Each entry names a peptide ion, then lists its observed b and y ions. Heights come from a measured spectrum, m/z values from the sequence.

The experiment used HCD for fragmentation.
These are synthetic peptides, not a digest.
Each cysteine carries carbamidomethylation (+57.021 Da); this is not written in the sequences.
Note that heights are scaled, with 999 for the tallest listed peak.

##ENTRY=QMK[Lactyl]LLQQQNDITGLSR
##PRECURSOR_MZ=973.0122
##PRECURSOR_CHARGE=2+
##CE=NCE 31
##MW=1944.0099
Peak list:
1685.918 | 34 [y14]; 1683.873 | 17 [b14]; 1485.802 | 220 [y13]; 1412.720 | 7 [b11]; 1372.718 | 575 [y12];
1259.634 | 475 [y11]; 1131.575 | 330 [y10]; 1070.566 | 9 [b8]; 1003.517 | 350 [y9]; 942.508 | 42 [b7];
875.458 | 368 [y8]; 843.463 | 45 [y14^2]; 814.449 | 6 [b6]; 761.415 | 112 [y7]; 743.405 | 10 [y13^2];
686.391 | 110 [b5]; 646.388 | 338 [y6]; 630.321 | 62 [y11^2]; 573.307 | 286 [b4]; 533.304 | 332 [y5];
460.222 | 999 [b3]; 432.257 | 290 [y4]; 375.235 | 102 [y3]; 262.151 | 448 [y2]; 260.106 | 235 [b2];
175.119 | 375 [y1]

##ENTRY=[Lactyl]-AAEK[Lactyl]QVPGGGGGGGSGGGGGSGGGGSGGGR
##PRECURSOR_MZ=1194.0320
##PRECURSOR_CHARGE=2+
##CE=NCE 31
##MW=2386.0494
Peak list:
1843.803 | 14 [y26]; 1715.744 | 36 [y25]; 1639.731 | 7 [b20]; 1616.676 | 904 [y24]; 1519.623 | 27 [y23];
1462.601 | 35 [y22]; 1405.580 | 27 [y21]; 1348.558 | 31 [y20]; 1291.537 | 9 [y19]; 1267.591 | 11 [b14];
1234.516 | 54 [y18]; 1177.494 | 81 [y17]; 1122.503 | 9 [y29^2]; 1120.473 | 3 [y16]; 1086.984 | 10 [y28^2];
1078.465 | 2 [b28^2]; 1033.441 | 76 [y15]; 1021.444 | 5 [b26^2]; 976.419 | 27 [y14]; 922.405 | 17 [y26^2];
919.398 | 32 [y13]; 862.376 | 43 [y12]; 858.376 | 156 [y25^2]; 808.841 | 751 [y24^2]; 805.355 | 41 [y11];
771.388 | 516 [b6]; 748.333 | 54 [y10]; 703.294 | 15 [y21^2]; 672.320 | 164 [b5]; 661.301 | 79 [y9];
604.280 | 30 [y8]; 547.258 | 43 [y7]; 544.261 | 999 [b4]; 490.237 | 51 [y6]; 433.215 | 42 [y5];
346.183 | 86 [y4]; 344.145 | 490 [b3]; 289.162 | 50 [y3]; 232.140 | 37 [y2]; 215.103 | 137 [b2];
175.119 | 36 [y1]

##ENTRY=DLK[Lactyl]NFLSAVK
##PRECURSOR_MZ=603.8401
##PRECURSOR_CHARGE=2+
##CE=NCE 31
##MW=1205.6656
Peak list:
978.562 | 999 [y8]; 961.499 | 81 [b8]; 778.446 | 813 [y7]; 664.403 | 664 [y6]; 517.334 | 342 [y5];
489.785 | 469 [y8^2]; 429.234 | 422 [b3]; 404.250 | 640 [y4]; 402.219 | 29 [b6^2]; 317.218 | 251 [y3];
246.181 | 222 [y2]; 229.118 | 318 [b2]; 147.113 | 476 [y1]

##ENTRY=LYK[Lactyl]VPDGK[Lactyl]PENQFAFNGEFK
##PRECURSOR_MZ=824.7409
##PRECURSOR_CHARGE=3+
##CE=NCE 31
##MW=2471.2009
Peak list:
1427.659 | 156 [y12]; 1330.606 | 15 [y11]; 1201.564 | 130 [y10]; 1087.521 | 35 [y9]; 1045.556 | 155 [b8];
959.462 | 333 [y8]; 948.942 | 32 [y16^2]; 845.440 | 58 [b7]; 830.914 | 29 [b13^2]; 812.394 | 194 [y7];
741.357 | 188 [y6]; 714.333 | 374 [y12^2]; 594.288 | 167 [y5]; 576.339 | 284 [b4]; 544.264 | 73 [y9^2];
480.235 | 220 [y8^2]; 477.271 | 999 [b3]; 423.224 | 40 [y3]; 294.181 | 341 [y2]; 277.155 | 106 [b2];
147.113 | 311 [y1]

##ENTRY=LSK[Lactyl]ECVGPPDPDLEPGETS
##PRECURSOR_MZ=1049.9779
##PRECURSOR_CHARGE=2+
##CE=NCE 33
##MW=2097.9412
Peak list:
1367.615 | 56 [b12]; 1310.575 | 56 [y13]; 1253.553 | 210 [y12]; 944.421 | 82 [y9]; 846.403 | 54 [b7];
530.282 | 72 [b4]; 490.214 | 999 [y5]; 401.239 | 41 [b3]; 393.162 | 41 [y4]; 207.098 | 91 [y2]

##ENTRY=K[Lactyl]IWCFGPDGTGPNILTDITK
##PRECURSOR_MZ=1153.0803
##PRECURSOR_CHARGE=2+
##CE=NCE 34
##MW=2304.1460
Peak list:
1645.843 | 234 [y16]; 1498.775 | 629 [y15]; 1441.753 | 463 [y14]; 1344.701 | 94 [y13]; 1229.674 | 510 [y12];
1172.652 | 127 [y11]; 1133.508 | 20 [b9]; 1080.027 | 18 [b19^2]; 1071.604 | 564 [y10]; 1053.022 | 23 [y19^2];
1014.583 | 293 [y9]; 961.460 | 49 [b7]; 917.530 | 23 [y8]; 864.407 | 71 [b6]; 823.425 | 18 [y16^2];
803.487 | 108 [y7]; 749.891 | 55 [y15^2]; 721.380 | 41 [y14^2]; 690.403 | 438 [y6]; 660.317 | 21 [b4];
577.319 | 443 [y5]; 500.287 | 697 [b3]; 476.271 | 251 [y4]; 361.245 | 178 [y3]; 314.207 | 999 [b2];
248.160 | 360 [y2]; 147.113 | 100 [y1]

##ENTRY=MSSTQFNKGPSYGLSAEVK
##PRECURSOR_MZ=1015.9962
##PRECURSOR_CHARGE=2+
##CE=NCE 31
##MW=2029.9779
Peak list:
1165.531 | 49 [b11]; 1107.568 | 999 [y11]; 1078.499 | 24 [b10]; 1050.547 | 677 [y10]; 953.494 | 44 [y9];
866.462 | 160 [y8]; 703.398 | 424 [y7]; 682.286 | 11 [b6]; 646.377 | 66 [y6]; 618.335 | 8 [y12^2];
533.293 | 326 [y5]; 491.227 | 43 [b9^2]; 446.261 | 160 [y4]; 375.224 | 224 [y3]; 246.181 | 215 [y2];
147.113 | 197 [y1]

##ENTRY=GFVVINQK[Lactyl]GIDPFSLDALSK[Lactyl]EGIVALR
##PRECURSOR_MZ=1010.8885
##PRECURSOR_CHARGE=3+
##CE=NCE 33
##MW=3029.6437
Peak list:
1228.726 | 202 [y11]; 1157.689 | 368 [y10]; 1044.605 | 830 [y9]; 957.573 | 308 [y8]; 757.457 | 639 [y7];
628.414 | 577 [y6]; 458.309 | 472 [y4]; 403.234 | 411 [b4]; 359.240 | 430 [y3]; 304.166 | 672 [b3];
288.203 | 362 [y2]; 205.097 | 350 [b2]; 175.119 | 999 [y1]

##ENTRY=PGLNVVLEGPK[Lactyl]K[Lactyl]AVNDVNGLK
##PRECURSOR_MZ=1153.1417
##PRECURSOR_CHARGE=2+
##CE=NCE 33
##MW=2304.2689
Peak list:
1825.007 | 111 [y16]; 1725.938 | 250 [y15]; 1612.854 | 240 [y14]; 1483.812 | 639 [y13]; 1426.790 | 266 [y12];
1129.621 | 173 [y10]; 929.505 | 261 [y9]; 858.468 | 161 [y8]; 822.472 | 144 [b8]; 759.400 | 363 [y7];
693.429 | 141 [b7]; 645.357 | 157 [y6]; 580.345 | 393 [b6]; 530.330 | 265 [y5]; 481.277 | 999 [b5];
431.261 | 244 [y4]; 382.208 | 784 [b4]; 317.218 | 125 [y3]; 268.166 | 266 [b3]; 155.081 | 312 [b2];
147.113 | 101 [y1]

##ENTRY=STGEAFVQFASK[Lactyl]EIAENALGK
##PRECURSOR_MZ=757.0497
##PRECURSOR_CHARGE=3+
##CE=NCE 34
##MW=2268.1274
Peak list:
1577.817 | 16 [y14]; 1454.680 | 37 [b13]; 1449.758 | 99 [y13]; 1302.690 | 118 [y12]; 1231.653 | 299 [y11];
1144.621 | 148 [y10]; 1125.521 | 42 [b11]; 1038.489 | 103 [b10]; 967.452 | 110 [b9]; 944.505 | 561 [y9];
820.384 | 161 [b8]; 819.904 | 13 [b15^2]; 815.462 | 639 [y8]; 702.378 | 999 [y7]; 692.325 | 171 [b7];
631.341 | 432 [y6]; 593.257 | 188 [b6]; 572.814 | 34 [y10^2]; 502.298 | 296 [y5]; 446.188 | 97 [b5];
408.235 | 22 [y8^2]; 388.255 | 166 [y4]; 375.151 | 106 [b4]; 351.693 | 10 [y7^2]; 317.218 | 301 [y3];
246.108 | 34 [b3]; 204.134 | 507 [y2]; 189.087 | 154 [b2]; 147.113 | 92 [y1]

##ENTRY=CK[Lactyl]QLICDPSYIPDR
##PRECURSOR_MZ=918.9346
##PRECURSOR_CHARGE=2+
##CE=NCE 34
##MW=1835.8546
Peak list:
962.458 | 58 [y8]; 847.431 | 999 [y7]; 500.283 | 69 [y4]; 387.199 | 315 [y3]; 175.119 | 434 [y1]